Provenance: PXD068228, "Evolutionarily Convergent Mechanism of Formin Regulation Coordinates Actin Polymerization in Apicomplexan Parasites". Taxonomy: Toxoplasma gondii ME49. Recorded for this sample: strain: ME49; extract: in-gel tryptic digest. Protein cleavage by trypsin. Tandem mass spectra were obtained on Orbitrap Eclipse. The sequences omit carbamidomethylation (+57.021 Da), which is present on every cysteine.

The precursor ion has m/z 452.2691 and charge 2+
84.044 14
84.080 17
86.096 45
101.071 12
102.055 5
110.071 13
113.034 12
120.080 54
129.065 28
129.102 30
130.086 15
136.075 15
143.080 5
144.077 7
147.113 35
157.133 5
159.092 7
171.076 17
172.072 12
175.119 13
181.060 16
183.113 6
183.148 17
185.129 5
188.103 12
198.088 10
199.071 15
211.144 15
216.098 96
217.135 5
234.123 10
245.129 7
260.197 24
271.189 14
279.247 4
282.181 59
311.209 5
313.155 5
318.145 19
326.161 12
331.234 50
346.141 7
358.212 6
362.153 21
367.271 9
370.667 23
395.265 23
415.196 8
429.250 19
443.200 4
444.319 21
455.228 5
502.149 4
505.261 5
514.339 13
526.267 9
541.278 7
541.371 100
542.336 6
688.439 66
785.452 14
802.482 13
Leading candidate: TNFPIALK
Estimated confidence: 0.99
Chemical formula: C43H70N10O11
Share of listed intensity explained: 69%
Bonds covered: 7 of 7
Protein match: DNA-directed RNA polymerase subunit beta (POLR1B, S8F8D7)
Residues: 233-240
Protein's organism: Toxoplasma gondii
Residues whose order the peaks leave open: none
Annotated peaks: 84.080 K-NH3 immonium, 86.096 L/I immonium, 120.080 F immonium, 129.102 y1-H2O, 130.086 y1-NH3, 147.113 y1, 157.133 internal IA-CO, 183.148 internal PI-CO, 185.129 internal IA, 188.103 a2, 198.088 b2-H2O, 199.071 b2-NH3, 211.144 internal PI, 216.098 b2, 217.135 internal FP-CO, 245.129 internal FP, 260.197 y2, 271.189 y5^2+, 282.181 internal PIA, 331.234 y3, 346.141 b3-NH3, 358.212 internal FPI, 395.265 internal PIAL, 429.250 internal FPIA, 444.319 y4, 541.371 y5, 688.439 y6, 785.452 y7-NH3, 802.482 y7